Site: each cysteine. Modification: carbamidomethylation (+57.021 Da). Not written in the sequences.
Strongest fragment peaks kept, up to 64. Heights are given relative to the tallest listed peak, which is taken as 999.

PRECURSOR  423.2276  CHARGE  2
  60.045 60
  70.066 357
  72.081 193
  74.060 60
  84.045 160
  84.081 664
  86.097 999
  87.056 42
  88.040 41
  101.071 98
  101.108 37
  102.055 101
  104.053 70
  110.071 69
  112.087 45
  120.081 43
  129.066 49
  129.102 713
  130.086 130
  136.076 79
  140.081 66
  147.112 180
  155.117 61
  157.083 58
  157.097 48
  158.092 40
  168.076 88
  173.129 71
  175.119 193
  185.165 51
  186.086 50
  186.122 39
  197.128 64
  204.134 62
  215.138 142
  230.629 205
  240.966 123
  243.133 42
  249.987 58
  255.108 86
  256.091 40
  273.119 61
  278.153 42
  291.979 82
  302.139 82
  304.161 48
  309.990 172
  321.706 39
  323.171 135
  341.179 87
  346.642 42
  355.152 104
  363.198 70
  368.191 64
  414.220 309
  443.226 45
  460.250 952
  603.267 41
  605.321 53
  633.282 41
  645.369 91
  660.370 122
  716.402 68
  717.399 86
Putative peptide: QGSIPSTR
Certainty: 0.99
Modifications: none
Chemical formula: C34H60N12O13
Calculated monoisotopic mass: 844.4403 Da
Precursor error: +0.4 ppm
Backbone bonds with an ion: 5 of 7
Protein: Abscission/NoCut checkpoint regulator (ZFYVE19, A0A1D5QII7)
Position in protein: 210-217
Observed mass: 844.441 Da
Specificity: one end was not made by the enzyme
Matched peaks:
  60.045 60 S immonium
  70.066 357 P immonium
  72.081 193 n/a
  74.060 60 T immonium
  84.045 160 Q-NH3 immonium
  84.081 664 n/a
  86.097 999 L/I immonium
  87.056 42 n/a
  88.040 41 n/a
  101.071 98 a1
  101.108 37 n/a
  102.055 101 n/a
  104.053 70 n/a
  110.071 69 n/a
  112.087 45 R-NH3 immonium
  120.081 43 n/a
  129.066 49 n/a
  129.102 713 n/a
  130.086 130 n/a
  136.076 79 n/a
  140.081 66 n/a
  147.112 180 n/a
  155.117 61 n/a
  157.083 58 n/a
  157.097 48 n/a
  158.092 40 a2
  168.076 88 b2-H2O
  173.129 71 n/a
  175.119 193 y1
  185.165 51 n/a
  186.086 50 b2
  186.122 39 n/a
  197.128 64 n/a
  204.134 62 n/a
  215.138 142 n/a
  230.629 205 y4 2+
  240.966 123 n/a
  243.133 42 n/a
  249.987 58 n/a
  255.108 86 b3-H2O
  256.091 40 b3-NH3
  273.119 61 b3
  278.153 42 n/a
  291.979 82 n/a
  302.139 82 n/a
  304.161 48 n/a
  309.990 172 n/a
  321.706 39 n/a
  323.171 135 n/a
  341.179 87 n/a
  346.642 42 n/a
  355.152 104 n/a
  363.198 70 y3
  368.191 64 b4-H2O
  414.220 309 p-H2O 2+
  443.226 45 y4-NH3
  460.250 952 y4
  603.267 41 n/a
  605.321 53 n/a
  633.282 41 n/a
  645.369 91 n/a
  660.370 122 y6
  716.402 68 n/a
  717.399 86 n/a

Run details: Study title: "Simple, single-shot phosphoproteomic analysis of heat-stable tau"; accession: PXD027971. Organisms in this study: Macaca mulatta and Rattus norvegicus. Experimental condition: material: dorsolateral prefrontal cortex; time: 25.3 years of age; age group: aged; extract: heat-stable fraction, total lysate (unenriched). Proteins were proteolysed with trypsin. Instrument of acquisition: Q Exactive.